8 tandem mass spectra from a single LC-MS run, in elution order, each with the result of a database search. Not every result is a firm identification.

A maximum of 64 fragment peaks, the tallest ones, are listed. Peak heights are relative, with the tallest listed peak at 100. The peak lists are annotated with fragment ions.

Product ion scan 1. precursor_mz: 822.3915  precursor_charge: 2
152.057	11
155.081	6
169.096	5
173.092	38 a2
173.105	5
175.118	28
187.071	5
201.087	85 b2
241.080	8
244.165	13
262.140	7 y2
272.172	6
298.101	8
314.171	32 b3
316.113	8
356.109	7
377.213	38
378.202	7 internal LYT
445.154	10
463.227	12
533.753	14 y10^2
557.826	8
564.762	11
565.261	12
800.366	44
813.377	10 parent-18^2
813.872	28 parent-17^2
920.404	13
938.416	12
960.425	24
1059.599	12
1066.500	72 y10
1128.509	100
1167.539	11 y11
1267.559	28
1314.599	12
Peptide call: AELYTPGGGRDHQDK
Assignment confidence: 90%
Source protein: Hydrolase, carbon-nitrogen family (SPOA0076, Q5LLF1); Protein positions: 107-121

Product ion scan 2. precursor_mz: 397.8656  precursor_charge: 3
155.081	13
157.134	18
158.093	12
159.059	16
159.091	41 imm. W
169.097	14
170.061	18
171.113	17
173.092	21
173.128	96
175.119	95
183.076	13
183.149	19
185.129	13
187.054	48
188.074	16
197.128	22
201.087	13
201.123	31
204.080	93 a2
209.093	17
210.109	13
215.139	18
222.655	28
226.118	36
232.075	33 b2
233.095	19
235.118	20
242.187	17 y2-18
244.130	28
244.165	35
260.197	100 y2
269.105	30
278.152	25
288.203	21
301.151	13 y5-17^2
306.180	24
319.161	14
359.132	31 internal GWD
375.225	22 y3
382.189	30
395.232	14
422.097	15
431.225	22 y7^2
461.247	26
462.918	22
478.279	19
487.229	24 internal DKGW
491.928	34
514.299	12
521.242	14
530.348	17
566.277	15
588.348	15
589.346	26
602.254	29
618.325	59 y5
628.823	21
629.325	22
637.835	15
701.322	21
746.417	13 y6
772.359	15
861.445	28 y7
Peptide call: C(cam)AVDKGWDLK
Assignment confidence: 99%
Source protein: DUF924 domain-containing protein (SPO2224, Q5LRA5); Protein positions: 91-100

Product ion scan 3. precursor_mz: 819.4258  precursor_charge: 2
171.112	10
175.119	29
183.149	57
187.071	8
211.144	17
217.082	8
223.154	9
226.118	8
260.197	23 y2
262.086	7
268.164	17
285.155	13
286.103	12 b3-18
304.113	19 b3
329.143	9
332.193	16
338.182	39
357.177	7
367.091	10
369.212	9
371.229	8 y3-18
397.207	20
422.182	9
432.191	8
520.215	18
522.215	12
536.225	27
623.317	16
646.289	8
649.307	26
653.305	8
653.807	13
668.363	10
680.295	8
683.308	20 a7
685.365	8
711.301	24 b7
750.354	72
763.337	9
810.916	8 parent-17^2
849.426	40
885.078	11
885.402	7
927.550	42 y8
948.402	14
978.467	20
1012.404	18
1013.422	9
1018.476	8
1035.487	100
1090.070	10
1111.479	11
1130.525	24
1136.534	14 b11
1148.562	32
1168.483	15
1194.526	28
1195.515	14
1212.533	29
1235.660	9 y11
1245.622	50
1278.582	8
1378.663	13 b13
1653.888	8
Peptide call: STDVNGHPTLNIELK
Assignment confidence: 90%
Source protein: Small ribosomal subunit protein uS8 (rpsH, Q5LW44); Protein positions: 50-64
Probable second peptide in the scan: AVNM(ox)PSHGSDVTPIGEVTLNSC(cam)R (3+), giving b2 = 171.112 | y1 = 175.119 | b3 = 285.155 | y3 = 422.182 | b4 = 432.191 | y4 = 536.225 | y5 = 649.307 | y6 = 750.354 | y7 = 849.426 | y8 = 978.467 | y9 = 1035.487 | b11 = 1111.479 | b12 = 1212.533 | y11 = 1245.622

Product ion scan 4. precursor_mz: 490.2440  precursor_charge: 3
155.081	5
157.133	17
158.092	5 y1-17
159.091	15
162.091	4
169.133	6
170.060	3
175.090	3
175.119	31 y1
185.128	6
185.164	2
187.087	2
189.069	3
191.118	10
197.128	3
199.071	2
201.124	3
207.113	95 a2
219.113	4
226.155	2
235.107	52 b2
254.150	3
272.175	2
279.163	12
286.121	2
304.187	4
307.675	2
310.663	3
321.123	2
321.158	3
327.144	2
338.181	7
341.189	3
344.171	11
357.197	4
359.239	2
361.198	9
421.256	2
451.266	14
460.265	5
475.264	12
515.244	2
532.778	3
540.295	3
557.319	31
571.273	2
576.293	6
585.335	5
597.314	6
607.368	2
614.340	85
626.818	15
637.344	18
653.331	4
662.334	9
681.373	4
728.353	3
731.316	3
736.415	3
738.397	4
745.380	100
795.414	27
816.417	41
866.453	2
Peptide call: FSGTSDETLAATLR
Assignment confidence: 60%

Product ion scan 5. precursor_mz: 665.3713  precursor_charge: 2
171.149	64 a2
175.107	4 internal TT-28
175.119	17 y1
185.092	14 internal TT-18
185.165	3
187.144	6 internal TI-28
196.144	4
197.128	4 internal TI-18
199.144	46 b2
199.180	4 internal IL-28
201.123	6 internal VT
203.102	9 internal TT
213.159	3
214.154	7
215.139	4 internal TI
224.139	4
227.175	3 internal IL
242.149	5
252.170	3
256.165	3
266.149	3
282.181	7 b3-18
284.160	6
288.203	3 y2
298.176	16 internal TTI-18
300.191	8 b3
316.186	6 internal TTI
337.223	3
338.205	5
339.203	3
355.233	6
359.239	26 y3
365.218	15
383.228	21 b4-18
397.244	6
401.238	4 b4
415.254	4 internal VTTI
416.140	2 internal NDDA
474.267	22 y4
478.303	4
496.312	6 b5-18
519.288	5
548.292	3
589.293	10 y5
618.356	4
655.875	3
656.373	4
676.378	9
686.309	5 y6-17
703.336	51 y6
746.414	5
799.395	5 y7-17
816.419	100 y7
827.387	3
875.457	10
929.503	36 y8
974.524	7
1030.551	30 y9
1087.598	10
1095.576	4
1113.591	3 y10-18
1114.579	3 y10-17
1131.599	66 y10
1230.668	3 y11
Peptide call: VVTTILNDDALR
Assignment confidence: 99%
Source protein: Aromatic amino acid aminotransferase (tyrB, Q5LM44); Protein positions: 290-301
Probable second peptide in the scan: QLLVEQVTGSVR (2+), giving b2 = 242.149 | b3 = 355.233 | y5 = 519.288 | y6 = 618.356 | y7 = 746.414 | y8 = 875.457 | y9 = 974.524

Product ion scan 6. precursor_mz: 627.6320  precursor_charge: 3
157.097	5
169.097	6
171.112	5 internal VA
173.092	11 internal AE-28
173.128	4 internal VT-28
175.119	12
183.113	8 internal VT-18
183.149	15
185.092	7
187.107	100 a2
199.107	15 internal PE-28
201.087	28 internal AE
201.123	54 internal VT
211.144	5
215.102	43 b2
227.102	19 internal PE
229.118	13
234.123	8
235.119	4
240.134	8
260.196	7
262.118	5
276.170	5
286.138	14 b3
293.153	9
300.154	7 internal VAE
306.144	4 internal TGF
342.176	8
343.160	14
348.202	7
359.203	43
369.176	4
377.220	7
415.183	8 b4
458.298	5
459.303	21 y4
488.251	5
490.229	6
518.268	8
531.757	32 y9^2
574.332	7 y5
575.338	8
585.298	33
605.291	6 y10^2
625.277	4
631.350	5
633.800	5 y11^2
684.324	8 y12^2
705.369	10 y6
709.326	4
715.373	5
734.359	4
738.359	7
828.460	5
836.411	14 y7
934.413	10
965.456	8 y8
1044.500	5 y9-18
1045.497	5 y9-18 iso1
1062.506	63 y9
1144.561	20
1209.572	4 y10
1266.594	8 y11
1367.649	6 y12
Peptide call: DVAEVTGFPEMMDGRVK
Assignment confidence: 99%
Source protein: Bifunctional purine biosynthesis protein PurH (purH, Q5LN38); Protein positions: 53-69
Probable second peptide in the scan: DLNFKPIPSPIHPIGYEPEPSR (4+), giving y1 = 175.119 | b2 = 229.118 | b3 = 343.160 | y3 = 359.203 | b4 = 490.229 | y5 = 585.298 | b6 = 715.373 | b7 = 828.460 | y10 = 1144.561

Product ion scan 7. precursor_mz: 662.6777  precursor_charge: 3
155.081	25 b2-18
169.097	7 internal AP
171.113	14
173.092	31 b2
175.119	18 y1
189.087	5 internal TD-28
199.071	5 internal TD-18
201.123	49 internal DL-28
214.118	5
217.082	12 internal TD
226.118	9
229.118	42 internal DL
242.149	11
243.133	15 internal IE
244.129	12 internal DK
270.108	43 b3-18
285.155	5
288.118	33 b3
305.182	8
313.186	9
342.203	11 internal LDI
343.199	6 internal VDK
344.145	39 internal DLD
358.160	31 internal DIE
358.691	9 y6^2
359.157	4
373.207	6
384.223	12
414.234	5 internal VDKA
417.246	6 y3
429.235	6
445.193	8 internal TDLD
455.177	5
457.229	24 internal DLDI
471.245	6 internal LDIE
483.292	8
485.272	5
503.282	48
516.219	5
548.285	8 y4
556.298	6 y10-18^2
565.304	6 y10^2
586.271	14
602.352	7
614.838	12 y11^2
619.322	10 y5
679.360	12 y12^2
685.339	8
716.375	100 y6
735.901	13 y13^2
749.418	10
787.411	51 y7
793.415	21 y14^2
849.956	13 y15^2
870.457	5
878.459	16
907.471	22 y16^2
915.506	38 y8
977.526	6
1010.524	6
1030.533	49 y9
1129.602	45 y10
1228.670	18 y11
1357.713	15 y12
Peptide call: ATDLDIEVVDKAPAMIER
Assignment confidence: 99%
Source protein: Beta sliding clamp (dnaN, Q5LWV3); Protein positions: 46-63
Probable second peptide in the scan: AVAAAVLGDGNAVEFVPTTGK (3+), giving b2 = 171.113 | b3 = 242.149 | y3 = 305.182 | b4 = 313.186 | b5 = 384.223 | b6 = 483.292 | y5 = 503.282 | y6 = 602.352 | y7 = 749.418 | y8 = 878.459 | y9 = 977.526 | b12 = 1010.524

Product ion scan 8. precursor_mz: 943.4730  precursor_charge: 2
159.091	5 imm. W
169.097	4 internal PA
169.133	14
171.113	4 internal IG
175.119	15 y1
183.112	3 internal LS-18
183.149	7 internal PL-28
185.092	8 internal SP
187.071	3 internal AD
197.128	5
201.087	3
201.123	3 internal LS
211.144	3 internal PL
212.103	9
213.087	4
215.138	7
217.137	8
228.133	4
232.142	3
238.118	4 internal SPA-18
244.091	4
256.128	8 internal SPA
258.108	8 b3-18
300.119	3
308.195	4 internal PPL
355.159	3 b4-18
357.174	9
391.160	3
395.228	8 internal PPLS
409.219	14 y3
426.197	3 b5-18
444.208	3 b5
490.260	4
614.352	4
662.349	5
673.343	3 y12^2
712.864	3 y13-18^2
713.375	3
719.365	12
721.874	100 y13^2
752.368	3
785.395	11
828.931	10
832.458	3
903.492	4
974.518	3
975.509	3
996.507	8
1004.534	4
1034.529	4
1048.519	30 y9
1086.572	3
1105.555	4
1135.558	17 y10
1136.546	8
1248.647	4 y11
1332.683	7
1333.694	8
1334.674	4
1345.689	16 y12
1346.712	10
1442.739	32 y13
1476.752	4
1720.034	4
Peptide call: TSSPAPPLSPIGWADAYR
Assignment confidence: 90%
Source protein: Uncharacterized protein (SPO0037, Q5LWI3); Protein positions: 2-19

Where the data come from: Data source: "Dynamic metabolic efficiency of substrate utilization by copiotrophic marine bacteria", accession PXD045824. The study covers Alteromonas macleodii and Ruegeria pomeroyi DSS-3. Sample conditions: strain: DSS-3; material: cells; medium: acetate. Digestion: trypsin. Data acquired on Orbitrap Fusion.